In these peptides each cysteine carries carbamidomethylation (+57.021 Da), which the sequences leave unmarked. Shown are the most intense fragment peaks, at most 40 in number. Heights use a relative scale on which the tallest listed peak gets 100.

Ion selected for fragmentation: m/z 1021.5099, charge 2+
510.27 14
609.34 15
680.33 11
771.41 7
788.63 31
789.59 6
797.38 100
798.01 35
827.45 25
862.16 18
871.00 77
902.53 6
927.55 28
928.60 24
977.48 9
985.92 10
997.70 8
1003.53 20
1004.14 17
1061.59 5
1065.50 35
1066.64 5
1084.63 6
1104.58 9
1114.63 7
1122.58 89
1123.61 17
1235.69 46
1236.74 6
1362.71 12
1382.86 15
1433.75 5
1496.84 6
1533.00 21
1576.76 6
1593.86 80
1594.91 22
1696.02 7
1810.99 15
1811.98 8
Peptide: STIFPNFIGHTFAVYDGR 99%
Modifications: none
Formula: C96H136N24O26
Calculated mass: 2041.0058 Da
Mass error: -0.3 ppm
Share of listed intensity explained: 84%
Bonds covered: 15 of 17
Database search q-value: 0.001
Protein: Small ribosomal subunit protein uS19 (rpsS, A6QJ88)
Protein positions: 38-55
Taxon: Staphylococcus aureus
Order taken from the database: S1-T2, G17-R18
Fragment matches:
  510.27 y4
  609.34 y5
  680.33 y6
  827.45 y7
  1065.50 y9
  1122.58 y10
  1235.69 y11
  1382.86 y12
  1496.84 y13
  1593.86 y14
  797.38 y14^2+
  871.00 y15^2+
  927.55 y16^2+
  977.48 b9
  1114.63 b10
  1362.71 b12
  1433.75 b13
  1533.00 b14
  1696.02 b15
  1810.99 b16
  1104.58 y10-18
  1576.76 y14-17
  788.63 y14-18^2+
  862.16 y15-18^2+
  902.53 b8-18
  1066.64 y9 M+1
  1123.61 y10 M+1
  1236.74 y11 M+1
  1594.91 y14 M+1
  1811.98 b16 M+1

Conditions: The sample was sourced from Staphylococcus aureus subsp. aureus str. Newman. The sample: strain: Newman; material: cells; medium: chemically defined medium without methionine; treatment: methionine addition after methionine deprivation; dose: 10 mM methionine. Protease: trypsin. Fragments were measured at unit resolution, so match them within 0.5 m/z.